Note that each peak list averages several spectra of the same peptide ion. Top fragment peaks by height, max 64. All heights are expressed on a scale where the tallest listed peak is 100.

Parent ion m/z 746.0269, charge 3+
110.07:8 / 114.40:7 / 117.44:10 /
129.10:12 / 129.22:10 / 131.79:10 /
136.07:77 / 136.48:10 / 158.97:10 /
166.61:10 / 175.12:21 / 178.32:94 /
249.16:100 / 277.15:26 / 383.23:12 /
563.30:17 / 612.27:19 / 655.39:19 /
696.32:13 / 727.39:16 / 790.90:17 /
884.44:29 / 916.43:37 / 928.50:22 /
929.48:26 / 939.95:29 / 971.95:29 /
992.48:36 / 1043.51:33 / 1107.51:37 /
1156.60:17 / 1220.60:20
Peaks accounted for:
ion	m/z
y1 +R	175.12
y5	563.30
y10	992.48
y11 +N[Deamidated]	1107.51
y12 +I	1220.60
y18^2+	916.43
b2 +IY	277.15
y7-CH4SO	655.39
y11-CH4SO	1043.51
y12-CH4SO	1156.60
y18-CH4SO^2+	884.44
y19-NH3^2+	971.95
a2	249.16
immonium H	110.07
immonium Y	136.07
Shortlist:
  IYQSTTNAHIN[Deamidated]TGDGVGM[Oxidation]AIR, 0.90
Chemical formula: C93H150N28O34S; Matched intensity: 61%; Bonds covered: 7 of 20; Source protein: Succinate dehydrogenase flavoprotein subunit (sdhA, P0AC41); Protein positions: 208-228; Taxon: Escherichia coli

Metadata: The biological source of the sample is Escherichia coli. Fragmented using HCD.